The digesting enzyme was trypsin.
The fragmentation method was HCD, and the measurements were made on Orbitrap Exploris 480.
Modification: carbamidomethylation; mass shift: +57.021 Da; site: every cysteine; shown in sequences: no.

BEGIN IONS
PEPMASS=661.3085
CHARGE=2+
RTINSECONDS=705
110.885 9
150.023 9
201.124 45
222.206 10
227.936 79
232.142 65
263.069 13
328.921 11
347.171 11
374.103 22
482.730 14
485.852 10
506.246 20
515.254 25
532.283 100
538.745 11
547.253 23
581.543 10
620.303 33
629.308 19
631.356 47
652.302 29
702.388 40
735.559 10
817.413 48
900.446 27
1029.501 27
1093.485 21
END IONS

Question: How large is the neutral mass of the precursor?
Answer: 1320.602 Da = 2 × (m/z − 1.00728).

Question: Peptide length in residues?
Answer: The peptide is 12 residues long.

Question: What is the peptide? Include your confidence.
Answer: EVEM(ox)DAVGKDGR
Confidence: 0.99

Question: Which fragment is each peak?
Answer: 232.142 is y2 | 347.171 is y3 | 532.283 is y5 | 631.356 is y6 | 702.388 is y7 | 817.413 is y8 | 482.730 is y9^2 | 1093.485 is y10 | 547.253 is y10^2 | 515.254 is y5-NH3 | 1029.501 is y10-CH4SO | 538.745 is y10-NH3^2 | 201.124 is a2 | 629.308 is precursor-CH4SO^2 | 652.302 is precursor-H2O^2 | 263.069 is int(M(ox)D)